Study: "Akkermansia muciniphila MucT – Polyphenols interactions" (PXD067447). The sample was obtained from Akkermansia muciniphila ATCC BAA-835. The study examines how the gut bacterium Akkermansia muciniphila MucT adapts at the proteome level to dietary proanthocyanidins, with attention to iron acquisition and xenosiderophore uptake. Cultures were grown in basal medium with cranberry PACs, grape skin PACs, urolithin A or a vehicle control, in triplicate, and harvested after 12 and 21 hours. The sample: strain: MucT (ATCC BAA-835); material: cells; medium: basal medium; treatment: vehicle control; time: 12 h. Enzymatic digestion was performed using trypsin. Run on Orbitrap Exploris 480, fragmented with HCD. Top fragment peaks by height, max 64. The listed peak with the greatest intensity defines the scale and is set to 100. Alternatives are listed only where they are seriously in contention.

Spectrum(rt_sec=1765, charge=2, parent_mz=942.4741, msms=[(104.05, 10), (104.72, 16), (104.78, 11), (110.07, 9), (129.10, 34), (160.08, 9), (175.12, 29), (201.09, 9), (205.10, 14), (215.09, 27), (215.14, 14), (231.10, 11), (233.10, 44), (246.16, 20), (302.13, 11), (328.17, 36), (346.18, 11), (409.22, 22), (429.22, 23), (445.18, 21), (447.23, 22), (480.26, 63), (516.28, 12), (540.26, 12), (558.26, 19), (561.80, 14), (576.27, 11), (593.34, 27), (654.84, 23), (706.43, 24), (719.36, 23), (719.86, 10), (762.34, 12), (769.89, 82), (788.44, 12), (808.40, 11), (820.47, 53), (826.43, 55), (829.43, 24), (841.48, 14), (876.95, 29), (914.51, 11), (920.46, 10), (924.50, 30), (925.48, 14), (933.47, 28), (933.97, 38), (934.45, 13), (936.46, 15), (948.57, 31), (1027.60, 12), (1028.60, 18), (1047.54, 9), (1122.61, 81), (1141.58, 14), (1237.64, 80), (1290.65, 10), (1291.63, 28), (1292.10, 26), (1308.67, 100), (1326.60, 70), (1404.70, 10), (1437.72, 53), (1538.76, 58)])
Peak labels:
175.12: y1 +R
246.16: y2 +A
409.22: y3 +Y
480.26: y4 +A
593.34: y5 +I
706.43: y6 +L
820.47: y7 +N
948.57: y8 +K
1122.61: y9 +C(+71.04)
561.80: y9++
1237.64: y10 +D
1308.67: y11 +A
654.84: y11++
1437.72: y12 +E
719.36: y12++
1538.76: y13 +T
769.89: y13++
826.43: y14++ +I
876.95: y15++ +T
233.10: b2 +MT
346.18: b3 +I
447.23: b4 +T
576.27: b5 +E
762.34: b7 +AD
1404.70: b12
1290.65: y11-H2O
215.09: b2-H2O
328.17: b3-H2O
429.22: b4-H2O
558.26: b5-H2O
205.10: a2
933.47: p-H2O++
933.97: p-NH3++
201.09: int(EA)
215.14: int(TI)
231.10: int(TE)
302.13: int(TEA)
104.05: immonium M
Peptide call: MTITEADC(+71.04)KNLIAYAR 0.90
Modified residues: propionamide on C8 | Monoisotopic mass: 1882.9281 Da | Share of listed intensity explained: 73% | Protein: Putative lipoprotein (Amuc_2001, B2UP41) | Precursor neutral mass: 1882.934 Da